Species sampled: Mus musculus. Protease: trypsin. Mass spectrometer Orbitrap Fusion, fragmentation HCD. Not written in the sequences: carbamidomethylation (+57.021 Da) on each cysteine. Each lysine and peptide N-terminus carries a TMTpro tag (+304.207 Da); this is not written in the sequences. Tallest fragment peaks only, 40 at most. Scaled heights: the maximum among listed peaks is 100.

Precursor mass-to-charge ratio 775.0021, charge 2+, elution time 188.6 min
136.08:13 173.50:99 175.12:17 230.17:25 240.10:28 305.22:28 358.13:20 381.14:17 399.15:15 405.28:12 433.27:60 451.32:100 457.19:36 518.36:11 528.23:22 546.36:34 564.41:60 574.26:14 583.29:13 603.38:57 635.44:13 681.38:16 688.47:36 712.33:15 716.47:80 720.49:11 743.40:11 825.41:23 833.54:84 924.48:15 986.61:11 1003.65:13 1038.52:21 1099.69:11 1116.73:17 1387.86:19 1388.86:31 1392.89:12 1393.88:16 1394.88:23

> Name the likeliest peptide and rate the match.
QLGLPTALK
Probability: 0.99
Not ruled out: none close

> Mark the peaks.
305.22	cleaved tag
405.28	a1+
433.27	b1+
451.32	y1+
518.36	a2+
546.36	b2+
564.41	y2+
603.38	b3+
635.44	y3+
688.47	a4+
716.47	b4+
833.54	y5+
1003.65	y7+
1116.73	y8+